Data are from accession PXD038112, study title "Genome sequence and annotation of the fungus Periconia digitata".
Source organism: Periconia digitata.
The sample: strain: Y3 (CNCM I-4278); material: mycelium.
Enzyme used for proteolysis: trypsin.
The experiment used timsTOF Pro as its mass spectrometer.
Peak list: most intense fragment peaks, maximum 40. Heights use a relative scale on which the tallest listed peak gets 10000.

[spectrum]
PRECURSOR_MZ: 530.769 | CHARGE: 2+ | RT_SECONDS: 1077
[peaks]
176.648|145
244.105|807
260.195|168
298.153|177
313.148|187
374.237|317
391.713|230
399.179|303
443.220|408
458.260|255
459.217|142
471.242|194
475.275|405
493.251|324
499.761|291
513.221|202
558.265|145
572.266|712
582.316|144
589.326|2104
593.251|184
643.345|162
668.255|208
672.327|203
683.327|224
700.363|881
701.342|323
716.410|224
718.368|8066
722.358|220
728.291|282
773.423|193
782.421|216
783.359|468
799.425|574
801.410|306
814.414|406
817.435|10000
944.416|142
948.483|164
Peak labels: 260.195 is y2 +LK, 374.237 is y3 +N, 589.326 is y5 +NT, 718.368 is y6 +E, 817.435 is y7 +V, 244.105 is b2 +GW, 458.260 is y4-NH3, 700.363 is y6-H2O, 701.342 is y6-NH3, 799.425 is y7-H2O, 493.251 is y8-H2O²⁺, 443.220 is internal NTNL
Assignment: GWVENTNLK
Match probability: 0.99
Could also be: none
Modifications: none
Elemental formula: C47H73N13O15
Calculated mass: 1059.5349 Da
Protein match: Xanthine/uracil permease (PDIGIT_LOCUS3435, A0A9W4XFX2)
Residues whose order the peaks leave open: G1-W2, N5-T6, L8-K9